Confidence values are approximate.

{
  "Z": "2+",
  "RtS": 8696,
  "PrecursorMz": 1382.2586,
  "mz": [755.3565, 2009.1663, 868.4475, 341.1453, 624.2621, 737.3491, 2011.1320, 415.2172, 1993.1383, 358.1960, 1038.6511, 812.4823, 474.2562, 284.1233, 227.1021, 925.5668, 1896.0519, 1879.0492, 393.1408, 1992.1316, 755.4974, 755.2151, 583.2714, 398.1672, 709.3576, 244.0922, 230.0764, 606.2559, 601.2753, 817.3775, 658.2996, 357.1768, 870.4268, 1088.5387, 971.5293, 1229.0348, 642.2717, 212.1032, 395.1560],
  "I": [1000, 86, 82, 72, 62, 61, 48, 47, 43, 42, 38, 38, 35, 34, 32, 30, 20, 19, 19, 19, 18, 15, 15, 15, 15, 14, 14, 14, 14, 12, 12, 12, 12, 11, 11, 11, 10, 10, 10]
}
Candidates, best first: {"ITKLDQILLNGNNITMLIPGGEGPEI": "strong, 90%"}
Formula: C122H207N31O39S | Matched intensity: 80% | Backbone bonds with an ion: 9 of 25 | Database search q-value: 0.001 | Order taken from the database: I1-I7, N10-L17, G21-E22, P24-I26
Fragment assignments:
358.20 y3 +PEI
415.22 y4 +G
601.28 y6 +GE
658.30 y7 +G
755.36 y8 +P
868.45 y9 +I
812.48 b7
925.57 b8 +L
1038.65 b9 +L
1896.05 b17
583.27 y6-H2O
737.35 y8-H2O
1879.05 b17-NH3
1992.13 b18-NH3
212.10 int(PGG)
227.10 int(PE)
244.09 int(DQ)
284.12 int(EGP)
341.15 int(PGGE)
357.18 int(LDQ)
398.17 int(PGGEG)
1993.14 b18-NH3 M+1

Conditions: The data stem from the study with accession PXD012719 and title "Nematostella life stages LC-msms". Sample species: Nematostella vectensis. The protease used was trypsin. Fragmentation was carried out by HCD, with Q Exactive as the instrument.